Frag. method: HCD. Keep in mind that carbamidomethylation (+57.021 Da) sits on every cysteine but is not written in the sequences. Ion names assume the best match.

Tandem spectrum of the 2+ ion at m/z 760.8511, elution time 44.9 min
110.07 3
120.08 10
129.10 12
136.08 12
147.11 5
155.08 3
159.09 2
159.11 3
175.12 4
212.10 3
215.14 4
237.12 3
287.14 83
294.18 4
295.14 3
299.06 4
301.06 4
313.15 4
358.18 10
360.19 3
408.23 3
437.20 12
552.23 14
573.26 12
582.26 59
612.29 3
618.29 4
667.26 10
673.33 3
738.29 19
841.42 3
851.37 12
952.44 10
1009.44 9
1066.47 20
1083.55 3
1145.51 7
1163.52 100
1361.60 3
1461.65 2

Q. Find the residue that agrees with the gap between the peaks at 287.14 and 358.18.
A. The gap amounts to 71.04; the matching residue is alanine (A) at residue mass 71.04.

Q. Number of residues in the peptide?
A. Residue count: 14.

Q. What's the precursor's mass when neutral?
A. Using (m/z − 1.00728) × 2, the mass is 1519.688 Da.

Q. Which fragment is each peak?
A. 175.12 y_1 | 437.20 y_3 | 552.23 y_4 | 667.26 y_5 | 738.29 y_6 | 851.37 y_7 | 1009.44 y_9 | 1066.47 y_10 | 1163.52 y_11 | 582.26 y_11²⁺ | 287.14 b_2 | 358.18 b_3 | 1145.51 y_11-H2O | 573.26 y_11-H2O²⁺ | 155.08 internal PG | 212.10 internal PGG | 215.14 internal TL | 313.15 internal PGGT

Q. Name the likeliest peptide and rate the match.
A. (ac)-MLAPGGTLADDMMR
ID confidence: very high, 99%

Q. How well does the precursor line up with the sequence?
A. The error is +2.9 ppm, given a calculated m/z of 760.8489.

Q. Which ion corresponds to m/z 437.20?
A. The peak at m/z 437.20 is the ion y_3, which here means the last 3 residues (MMR), charge 1+.